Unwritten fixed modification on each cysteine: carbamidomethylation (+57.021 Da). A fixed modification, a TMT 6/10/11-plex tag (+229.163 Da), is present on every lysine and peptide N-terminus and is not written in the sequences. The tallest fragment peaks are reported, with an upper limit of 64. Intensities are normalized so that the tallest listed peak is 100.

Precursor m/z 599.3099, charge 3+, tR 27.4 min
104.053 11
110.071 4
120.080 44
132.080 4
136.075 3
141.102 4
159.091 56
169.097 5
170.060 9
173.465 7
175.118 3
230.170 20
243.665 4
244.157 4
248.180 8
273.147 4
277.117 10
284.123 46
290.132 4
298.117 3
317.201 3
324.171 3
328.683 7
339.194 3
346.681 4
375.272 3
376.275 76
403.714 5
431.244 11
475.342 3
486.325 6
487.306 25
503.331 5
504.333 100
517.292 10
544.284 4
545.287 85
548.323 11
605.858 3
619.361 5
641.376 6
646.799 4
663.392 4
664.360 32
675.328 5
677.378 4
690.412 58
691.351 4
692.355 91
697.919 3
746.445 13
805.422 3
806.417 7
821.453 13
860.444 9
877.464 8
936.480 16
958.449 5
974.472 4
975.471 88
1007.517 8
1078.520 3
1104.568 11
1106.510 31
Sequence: SNNFPADMWQK
Assignment confidence: firm, 99%
Modified residues: only the fixed ones; Elemental formula: C75[13C]8H124N18[15N]2O22S; Monoisotopic mass: 1794.9129 Da; Precursor error: -2.8 ppm; Explained intensity: 83%; Bond coverage: 10 of 10; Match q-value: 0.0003; Species: Chaetomium thermophilum; Order taken from the database: none
Marked peaks: 504.33 [y2]; 692.36 [b4]; 975.47 [b7]; 545.29 [b3]; 376.28 [y1]; 690.41 [y3]; 159.09 [imm W]; 284.12 [int. PAD]; 120.08 [imm F]; 664.36 [a4]; 1106.51 [b8]; 487.31 [y2-NH3]; 230.17 [tag ion]; 936.48 [y5]; 821.45 [y4]; 1104.57 [y7]; 104.05 [imm M]; 431.24 [b2]; 517.29 [a3]; 860.44 [b6]; 1007.52 [y6]; 486.33 [y2-H2O]; 958.45 [b7-NH3]; 169.10 [int. PA]; 675.33 [b4-NH3]; 141.10 [int. PA-CO]; 244.16 [y2-NH3^2]; 1078.52 [a8]; 317.20 [b1]

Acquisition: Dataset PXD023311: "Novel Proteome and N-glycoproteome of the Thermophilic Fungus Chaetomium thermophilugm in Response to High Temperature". Origin (species): Thermochaetoides thermophila. Enzymatic digestion was performed using trypsin. Instrument = Q Exactive Plus; fragmentation = HCD.